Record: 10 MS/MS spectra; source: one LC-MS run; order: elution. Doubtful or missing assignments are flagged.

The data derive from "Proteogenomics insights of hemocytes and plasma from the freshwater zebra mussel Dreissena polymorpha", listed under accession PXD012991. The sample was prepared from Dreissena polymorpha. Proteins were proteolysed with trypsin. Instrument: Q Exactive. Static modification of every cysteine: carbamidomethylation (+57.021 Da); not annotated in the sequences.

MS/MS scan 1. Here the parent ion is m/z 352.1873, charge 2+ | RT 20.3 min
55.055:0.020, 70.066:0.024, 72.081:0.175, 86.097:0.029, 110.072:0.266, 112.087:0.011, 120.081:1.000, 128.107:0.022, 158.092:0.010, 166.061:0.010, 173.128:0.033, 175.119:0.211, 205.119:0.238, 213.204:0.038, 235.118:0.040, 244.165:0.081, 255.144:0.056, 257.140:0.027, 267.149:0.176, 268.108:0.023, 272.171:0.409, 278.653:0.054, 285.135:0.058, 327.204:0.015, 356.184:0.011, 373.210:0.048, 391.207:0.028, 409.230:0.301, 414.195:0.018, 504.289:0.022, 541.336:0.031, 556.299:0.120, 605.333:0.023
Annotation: -
First choice: no reliable match

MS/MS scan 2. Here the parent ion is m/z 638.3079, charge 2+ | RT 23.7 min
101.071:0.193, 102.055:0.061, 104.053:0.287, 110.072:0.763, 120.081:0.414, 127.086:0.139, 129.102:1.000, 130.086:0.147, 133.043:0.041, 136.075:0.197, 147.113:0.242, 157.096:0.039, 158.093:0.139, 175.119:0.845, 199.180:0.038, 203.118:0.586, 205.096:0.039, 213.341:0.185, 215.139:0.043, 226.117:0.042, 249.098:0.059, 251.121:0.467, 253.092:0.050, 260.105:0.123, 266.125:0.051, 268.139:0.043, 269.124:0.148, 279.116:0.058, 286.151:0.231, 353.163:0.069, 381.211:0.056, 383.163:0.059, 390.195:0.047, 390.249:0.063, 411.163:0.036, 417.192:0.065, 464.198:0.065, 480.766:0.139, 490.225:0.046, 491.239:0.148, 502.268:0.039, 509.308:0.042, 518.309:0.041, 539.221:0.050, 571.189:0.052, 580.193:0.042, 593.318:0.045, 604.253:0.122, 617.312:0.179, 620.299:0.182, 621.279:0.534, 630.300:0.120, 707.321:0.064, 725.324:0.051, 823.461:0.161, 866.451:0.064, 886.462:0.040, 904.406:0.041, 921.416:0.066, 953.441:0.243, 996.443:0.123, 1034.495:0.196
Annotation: -
First choice: not identified

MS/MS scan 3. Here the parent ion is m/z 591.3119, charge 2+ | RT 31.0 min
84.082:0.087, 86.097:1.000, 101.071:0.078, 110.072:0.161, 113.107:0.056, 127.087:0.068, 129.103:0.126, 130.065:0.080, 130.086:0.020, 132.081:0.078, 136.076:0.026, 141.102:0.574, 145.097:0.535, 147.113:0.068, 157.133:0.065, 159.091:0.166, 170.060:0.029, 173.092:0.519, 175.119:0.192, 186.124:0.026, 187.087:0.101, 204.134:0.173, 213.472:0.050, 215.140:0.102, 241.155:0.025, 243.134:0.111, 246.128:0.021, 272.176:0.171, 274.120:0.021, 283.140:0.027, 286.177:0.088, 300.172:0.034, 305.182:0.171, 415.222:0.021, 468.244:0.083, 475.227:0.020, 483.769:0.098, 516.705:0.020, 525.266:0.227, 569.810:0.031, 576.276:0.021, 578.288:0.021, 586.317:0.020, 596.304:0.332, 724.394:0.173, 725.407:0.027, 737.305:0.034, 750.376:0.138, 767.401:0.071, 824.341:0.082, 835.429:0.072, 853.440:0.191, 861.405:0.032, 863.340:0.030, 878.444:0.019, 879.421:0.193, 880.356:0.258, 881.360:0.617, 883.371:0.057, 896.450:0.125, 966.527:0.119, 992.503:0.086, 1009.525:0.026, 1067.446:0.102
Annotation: y1 147.113; y2 204.134; y8 896.450; y9 1009.525; b2 173.092; b3 286.177; y1-H2O 129.103; y1-NH3 130.086; y2-H2O 186.124; y8-H2O 878.444; y8-NH3 879.421; y9-NH3 992.503; a2 145.097; imm. K-NH3 84.082; imm. L/I 86.097
First choice: ATLKSNDTFGK, probability 40%

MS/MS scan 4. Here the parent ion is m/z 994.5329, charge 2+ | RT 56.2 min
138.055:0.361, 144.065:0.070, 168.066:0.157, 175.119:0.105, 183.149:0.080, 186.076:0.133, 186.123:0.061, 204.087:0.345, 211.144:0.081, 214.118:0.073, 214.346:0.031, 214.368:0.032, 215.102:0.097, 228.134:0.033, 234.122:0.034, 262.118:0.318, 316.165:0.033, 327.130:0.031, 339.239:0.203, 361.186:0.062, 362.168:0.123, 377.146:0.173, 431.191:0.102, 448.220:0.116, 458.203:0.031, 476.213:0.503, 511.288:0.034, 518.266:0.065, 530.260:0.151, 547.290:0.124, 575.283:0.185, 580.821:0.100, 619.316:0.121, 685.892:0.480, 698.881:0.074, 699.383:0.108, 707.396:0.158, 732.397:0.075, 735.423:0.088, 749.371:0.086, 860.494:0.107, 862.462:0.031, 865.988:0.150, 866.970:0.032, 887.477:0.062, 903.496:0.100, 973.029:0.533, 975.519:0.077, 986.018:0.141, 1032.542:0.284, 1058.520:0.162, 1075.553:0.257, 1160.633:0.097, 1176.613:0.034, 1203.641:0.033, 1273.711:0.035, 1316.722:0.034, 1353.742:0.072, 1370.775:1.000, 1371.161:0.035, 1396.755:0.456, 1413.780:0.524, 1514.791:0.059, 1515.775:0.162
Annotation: -
First choice: not identified

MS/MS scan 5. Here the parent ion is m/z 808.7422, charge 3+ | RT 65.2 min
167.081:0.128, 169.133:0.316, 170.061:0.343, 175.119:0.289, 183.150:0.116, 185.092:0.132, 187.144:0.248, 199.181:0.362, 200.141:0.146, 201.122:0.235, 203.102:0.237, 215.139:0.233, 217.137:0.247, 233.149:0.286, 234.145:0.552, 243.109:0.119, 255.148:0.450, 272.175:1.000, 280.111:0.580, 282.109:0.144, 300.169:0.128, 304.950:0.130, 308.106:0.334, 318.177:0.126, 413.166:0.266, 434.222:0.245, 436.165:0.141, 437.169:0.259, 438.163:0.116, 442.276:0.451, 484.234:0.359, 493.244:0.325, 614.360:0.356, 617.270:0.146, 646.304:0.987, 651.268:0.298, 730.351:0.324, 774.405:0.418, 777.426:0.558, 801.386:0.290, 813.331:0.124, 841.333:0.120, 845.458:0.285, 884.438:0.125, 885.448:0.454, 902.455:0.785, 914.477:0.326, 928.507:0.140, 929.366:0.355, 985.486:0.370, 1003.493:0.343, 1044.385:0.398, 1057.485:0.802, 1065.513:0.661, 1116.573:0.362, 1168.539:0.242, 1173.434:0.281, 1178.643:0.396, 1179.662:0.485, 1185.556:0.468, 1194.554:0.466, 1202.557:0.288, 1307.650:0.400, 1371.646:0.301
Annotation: -
First choice: none found

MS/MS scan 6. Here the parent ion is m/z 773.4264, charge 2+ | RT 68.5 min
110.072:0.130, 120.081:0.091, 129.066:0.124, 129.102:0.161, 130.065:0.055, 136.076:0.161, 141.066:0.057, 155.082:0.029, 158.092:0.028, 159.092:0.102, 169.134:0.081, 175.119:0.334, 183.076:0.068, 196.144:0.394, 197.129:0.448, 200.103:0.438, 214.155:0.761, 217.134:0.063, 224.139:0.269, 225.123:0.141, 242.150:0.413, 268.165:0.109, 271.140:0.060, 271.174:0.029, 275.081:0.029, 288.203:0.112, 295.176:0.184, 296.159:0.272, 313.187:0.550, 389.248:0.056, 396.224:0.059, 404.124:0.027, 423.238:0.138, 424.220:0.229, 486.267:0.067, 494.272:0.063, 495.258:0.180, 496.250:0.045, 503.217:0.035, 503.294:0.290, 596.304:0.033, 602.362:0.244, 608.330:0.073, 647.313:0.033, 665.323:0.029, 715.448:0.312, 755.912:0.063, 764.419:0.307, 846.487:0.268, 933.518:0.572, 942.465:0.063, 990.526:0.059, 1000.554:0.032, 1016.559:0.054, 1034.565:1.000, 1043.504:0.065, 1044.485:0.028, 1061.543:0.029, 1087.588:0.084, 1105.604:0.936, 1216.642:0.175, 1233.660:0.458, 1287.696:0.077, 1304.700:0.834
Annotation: -
First choice: no peptide assigned

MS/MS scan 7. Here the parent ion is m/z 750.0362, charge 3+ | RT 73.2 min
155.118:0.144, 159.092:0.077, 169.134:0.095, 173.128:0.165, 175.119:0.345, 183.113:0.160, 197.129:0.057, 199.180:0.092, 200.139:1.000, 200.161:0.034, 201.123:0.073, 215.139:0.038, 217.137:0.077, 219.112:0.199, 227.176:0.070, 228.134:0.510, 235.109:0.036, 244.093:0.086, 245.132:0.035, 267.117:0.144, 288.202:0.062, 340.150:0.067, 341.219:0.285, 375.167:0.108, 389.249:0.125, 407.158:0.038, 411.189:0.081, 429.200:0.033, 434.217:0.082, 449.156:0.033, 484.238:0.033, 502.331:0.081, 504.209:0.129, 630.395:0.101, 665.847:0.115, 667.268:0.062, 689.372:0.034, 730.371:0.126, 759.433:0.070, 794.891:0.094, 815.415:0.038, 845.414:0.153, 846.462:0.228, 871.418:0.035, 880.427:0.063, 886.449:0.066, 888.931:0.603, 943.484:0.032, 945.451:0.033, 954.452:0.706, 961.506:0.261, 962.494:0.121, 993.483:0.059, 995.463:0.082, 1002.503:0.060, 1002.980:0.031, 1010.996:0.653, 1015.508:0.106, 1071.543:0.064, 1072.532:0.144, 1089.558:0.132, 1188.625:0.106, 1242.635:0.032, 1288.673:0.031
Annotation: y1 175.119; y3 434.217; y11^2 665.847; y12^2 730.371; y13^2 794.891; y14^2 845.414; y15^2 888.931; y16^2 954.452; y17^2 1010.996; b2 228.134; b3 341.219; y6-NH3 815.415; y7-NH3 886.449; y8-NH3 1015.508; y10-NH3 1242.635; y15-NH3^2 880.427; y16-H2O^2 945.451; a2 200.139; IL-CO internal 199.180; LM-CO internal 217.137; IL internal 227.176; LM internal 245.132
First choice: NILMSTEEANLEAIREMQR, probability 90%
PTMs: none; Theoretical neutral mass: 2247.0988 Da

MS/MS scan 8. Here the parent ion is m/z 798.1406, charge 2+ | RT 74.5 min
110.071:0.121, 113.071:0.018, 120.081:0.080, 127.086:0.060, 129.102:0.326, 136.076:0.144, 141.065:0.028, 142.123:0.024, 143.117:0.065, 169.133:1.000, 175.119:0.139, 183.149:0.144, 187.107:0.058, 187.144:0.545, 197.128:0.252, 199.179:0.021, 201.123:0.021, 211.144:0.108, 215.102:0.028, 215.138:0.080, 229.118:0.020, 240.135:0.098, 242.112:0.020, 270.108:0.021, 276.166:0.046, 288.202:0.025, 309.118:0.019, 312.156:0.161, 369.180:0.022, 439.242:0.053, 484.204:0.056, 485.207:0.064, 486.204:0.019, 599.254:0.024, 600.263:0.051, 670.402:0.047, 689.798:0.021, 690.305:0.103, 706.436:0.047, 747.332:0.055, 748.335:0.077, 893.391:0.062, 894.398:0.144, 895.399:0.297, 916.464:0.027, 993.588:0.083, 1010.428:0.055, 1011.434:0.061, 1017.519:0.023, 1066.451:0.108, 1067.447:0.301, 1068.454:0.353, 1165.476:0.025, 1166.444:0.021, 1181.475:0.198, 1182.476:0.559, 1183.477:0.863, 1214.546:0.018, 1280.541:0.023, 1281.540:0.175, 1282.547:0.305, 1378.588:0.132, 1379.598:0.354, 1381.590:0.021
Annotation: -
First choice: no confident match

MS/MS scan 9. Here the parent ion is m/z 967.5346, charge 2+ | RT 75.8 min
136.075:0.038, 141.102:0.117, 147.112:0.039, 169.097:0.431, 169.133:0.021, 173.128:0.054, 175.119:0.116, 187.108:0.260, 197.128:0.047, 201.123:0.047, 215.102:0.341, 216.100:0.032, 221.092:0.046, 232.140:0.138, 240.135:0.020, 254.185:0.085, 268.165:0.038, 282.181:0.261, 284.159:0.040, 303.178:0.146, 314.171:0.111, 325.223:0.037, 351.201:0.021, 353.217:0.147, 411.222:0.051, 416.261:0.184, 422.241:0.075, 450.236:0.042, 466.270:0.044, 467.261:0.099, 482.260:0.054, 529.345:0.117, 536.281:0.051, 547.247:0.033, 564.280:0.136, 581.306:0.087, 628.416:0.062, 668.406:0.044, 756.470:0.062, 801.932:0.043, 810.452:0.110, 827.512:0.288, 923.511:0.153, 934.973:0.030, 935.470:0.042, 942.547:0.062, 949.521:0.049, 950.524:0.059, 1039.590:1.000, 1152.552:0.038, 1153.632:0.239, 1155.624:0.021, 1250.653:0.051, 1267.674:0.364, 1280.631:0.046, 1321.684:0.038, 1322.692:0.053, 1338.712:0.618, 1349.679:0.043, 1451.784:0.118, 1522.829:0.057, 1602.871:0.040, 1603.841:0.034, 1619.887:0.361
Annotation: -
First choice: none found

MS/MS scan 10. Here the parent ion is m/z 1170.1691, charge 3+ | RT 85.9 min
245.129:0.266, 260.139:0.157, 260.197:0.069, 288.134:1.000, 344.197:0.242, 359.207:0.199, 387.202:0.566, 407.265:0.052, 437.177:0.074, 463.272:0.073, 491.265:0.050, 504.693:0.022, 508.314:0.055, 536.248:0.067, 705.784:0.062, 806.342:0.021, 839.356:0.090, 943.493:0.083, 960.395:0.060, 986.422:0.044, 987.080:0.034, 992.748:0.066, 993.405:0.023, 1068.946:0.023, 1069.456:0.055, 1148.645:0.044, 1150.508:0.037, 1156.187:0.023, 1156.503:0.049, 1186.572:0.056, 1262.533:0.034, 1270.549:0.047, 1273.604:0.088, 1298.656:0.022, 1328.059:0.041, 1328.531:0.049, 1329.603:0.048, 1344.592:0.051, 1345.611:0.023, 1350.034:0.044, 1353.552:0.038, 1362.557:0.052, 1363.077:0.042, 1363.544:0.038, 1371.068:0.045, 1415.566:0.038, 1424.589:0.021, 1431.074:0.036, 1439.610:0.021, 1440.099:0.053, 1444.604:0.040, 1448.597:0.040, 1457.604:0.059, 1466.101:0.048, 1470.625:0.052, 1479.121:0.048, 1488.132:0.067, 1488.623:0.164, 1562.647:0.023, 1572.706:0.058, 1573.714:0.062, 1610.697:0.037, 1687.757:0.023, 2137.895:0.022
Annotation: -
First choice: no peptide assigned